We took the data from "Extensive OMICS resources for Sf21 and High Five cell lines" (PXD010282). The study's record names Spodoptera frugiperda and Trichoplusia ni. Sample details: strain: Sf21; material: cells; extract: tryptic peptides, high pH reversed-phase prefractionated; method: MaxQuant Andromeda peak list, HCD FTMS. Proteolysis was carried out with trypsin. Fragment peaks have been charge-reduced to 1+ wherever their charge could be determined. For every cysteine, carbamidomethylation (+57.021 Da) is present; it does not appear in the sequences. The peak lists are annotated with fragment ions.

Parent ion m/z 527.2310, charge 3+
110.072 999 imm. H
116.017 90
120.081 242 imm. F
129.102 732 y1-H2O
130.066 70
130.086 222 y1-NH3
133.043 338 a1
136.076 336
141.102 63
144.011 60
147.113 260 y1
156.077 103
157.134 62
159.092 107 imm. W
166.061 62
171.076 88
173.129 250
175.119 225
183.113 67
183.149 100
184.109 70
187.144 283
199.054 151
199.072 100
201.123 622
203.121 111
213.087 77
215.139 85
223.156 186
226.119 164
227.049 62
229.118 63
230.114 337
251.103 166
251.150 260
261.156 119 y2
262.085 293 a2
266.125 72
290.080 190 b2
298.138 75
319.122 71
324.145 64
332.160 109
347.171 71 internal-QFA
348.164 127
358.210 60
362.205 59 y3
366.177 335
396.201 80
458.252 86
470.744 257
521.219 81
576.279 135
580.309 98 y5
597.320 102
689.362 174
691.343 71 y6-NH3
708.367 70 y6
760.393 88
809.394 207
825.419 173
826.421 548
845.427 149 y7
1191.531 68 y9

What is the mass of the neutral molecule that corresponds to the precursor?
1578.671 Da. Working: subtract the proton mass 1.00728 from the m/z, then multiply by 3.

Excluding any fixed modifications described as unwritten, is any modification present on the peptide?
None to report.

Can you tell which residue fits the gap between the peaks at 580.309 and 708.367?
The step is 128.058; glutamine (Q) has residue mass 128.059 and matches it.

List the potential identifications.
1) CEVCWHQFATNK, 99%

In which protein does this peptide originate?
SFRICE_021292 (SFRICE_021292, A0A2H1VYA7, Spodoptera frugiperda), residues 38 to 49.

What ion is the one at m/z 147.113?
The ion y1 accounts for m/z 147.113: the last residue (K), charge 1+.

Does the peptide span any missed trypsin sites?
No.